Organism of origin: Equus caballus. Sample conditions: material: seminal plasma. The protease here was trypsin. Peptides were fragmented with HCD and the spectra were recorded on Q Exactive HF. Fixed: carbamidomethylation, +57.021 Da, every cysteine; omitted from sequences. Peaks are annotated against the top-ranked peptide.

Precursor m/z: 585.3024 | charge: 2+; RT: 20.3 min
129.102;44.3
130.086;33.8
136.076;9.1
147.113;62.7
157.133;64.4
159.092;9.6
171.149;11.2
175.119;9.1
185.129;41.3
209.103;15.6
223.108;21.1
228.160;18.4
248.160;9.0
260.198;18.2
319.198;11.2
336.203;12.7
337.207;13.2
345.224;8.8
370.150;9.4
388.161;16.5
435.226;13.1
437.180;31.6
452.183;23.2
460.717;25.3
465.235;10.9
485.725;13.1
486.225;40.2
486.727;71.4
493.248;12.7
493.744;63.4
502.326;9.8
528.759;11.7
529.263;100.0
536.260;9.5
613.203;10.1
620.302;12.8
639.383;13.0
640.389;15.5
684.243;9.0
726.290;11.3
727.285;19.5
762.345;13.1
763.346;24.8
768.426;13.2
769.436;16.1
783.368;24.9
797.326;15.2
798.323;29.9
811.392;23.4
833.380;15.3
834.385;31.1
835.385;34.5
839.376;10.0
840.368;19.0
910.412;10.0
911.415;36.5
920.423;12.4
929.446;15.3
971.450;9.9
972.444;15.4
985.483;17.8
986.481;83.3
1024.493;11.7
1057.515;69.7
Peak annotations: 147.113 y1 +K, 260.198 y2 +L, 502.326 y4 +EL, 639.383 y5 +H, 768.426 y6 +E, 985.483 y8 +GC, 493.248 y8 2+, 528.759 y9 2+ +A, 185.129 b2 +IA, 797.326 b7, 910.412 b8 +L, 129.102 y1-H2O, 130.086 y1-NH3, 157.133 a2
Likeliest peptide: IAGCEHELLK
How sure: confident, 99%
Modifications: only the fixed ones
Elemental formula: C50H84N14O16S
Precursor mass error: -0.7 ppm
Order not fixed by the main ion series: G3-C4